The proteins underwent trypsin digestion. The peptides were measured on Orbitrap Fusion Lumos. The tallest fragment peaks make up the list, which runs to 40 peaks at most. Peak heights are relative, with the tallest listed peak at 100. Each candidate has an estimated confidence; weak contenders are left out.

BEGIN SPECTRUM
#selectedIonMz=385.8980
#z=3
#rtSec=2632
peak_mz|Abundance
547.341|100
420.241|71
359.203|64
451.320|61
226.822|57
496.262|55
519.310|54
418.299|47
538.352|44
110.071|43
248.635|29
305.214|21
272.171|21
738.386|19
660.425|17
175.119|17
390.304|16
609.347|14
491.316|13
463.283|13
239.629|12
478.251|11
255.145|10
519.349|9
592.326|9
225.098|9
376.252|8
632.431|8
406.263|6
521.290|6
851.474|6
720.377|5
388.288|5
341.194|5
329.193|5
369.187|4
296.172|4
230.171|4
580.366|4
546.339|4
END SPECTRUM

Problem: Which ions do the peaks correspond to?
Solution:
- y1, 175.119
- y2, 272.171
- y3, 359.203
- y4, 496.262
- y4²⁺, 248.635
- y5, 609.347
- y6, 738.386
- b1, 418.299
- b2, 547.341
- b3, 660.425
- y2-NH3, 255.145
- y3-H2O, 341.194
- y4-H2O, 478.251
- y4-H2O²⁺, 239.629
- y5-NH3, 592.326
- y5-H2O²⁺, 296.172
- y6-H2O, 720.377
- a1, 390.304
- a2, 519.349
- a3, 632.431
- internal HS, 225.098
- imm(H), 110.071
- cleaved tag, 305.214

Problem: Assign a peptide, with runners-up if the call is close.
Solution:
1) (tmtpro)-LEIHSPR	0.99